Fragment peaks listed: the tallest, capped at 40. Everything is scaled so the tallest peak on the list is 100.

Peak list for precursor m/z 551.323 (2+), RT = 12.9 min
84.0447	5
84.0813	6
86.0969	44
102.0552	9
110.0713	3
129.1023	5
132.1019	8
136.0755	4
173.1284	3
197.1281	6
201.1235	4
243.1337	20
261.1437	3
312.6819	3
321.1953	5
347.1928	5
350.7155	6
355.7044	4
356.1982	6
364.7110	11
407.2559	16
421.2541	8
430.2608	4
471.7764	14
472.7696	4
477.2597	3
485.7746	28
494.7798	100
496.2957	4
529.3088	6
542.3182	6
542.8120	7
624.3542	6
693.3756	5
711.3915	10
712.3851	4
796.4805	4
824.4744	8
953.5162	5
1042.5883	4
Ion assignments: 84.0447 -> imm E-18, 86.0969 -> imm L/I, 102.0552 -> imm E, 132.1019 -> y1, 173.1284 -> TV-28 internal, 201.1235 -> TV internal, 243.1337 -> y2-18, 261.1437 -> y2, 312.6819 -> b5-17^2+, 321.1953 -> b5^2+, 355.7044 -> b6-18^2+, 356.1982 -> b6-17^2+, 364.7110 -> b6^2+, 421.2541 -> b7^2+, 477.2597 -> b8-17^2+, 485.7746 -> b8^2+, 496.2957 -> b4-17, 542.3182 -> precursor-18^2+, 542.8120 -> precursor-17^2+, 624.3542 -> b5-17, 711.3915 -> b6-17, 824.4744 -> b7-17, 953.5162 -> b8-17
First choice: RRTVQSLEI, probability 0.99
PTMs: none
Molecular formula: C46H84N16O15
Intensity explained: 52%
Bond coverage: 4 of 8
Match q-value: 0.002
Protein match: Keratin, type I cytoskeletal 18 (KRT18, P05783)
Organism: Homo sapiens
Measured neutral mass: 1100.631 Da

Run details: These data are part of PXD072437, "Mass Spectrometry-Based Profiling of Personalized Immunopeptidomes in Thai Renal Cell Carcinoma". Organism(s): Homo sapiens. Sample conditions: material: kidney tumour tissue; clinical group: renal cell carcinoma; extract: HLA class I immunopeptides (W6/32 immunoprecipitation); fraction: 2. Note that the peptides were measured with no protease digestion. The instrument was Q Exactive HF.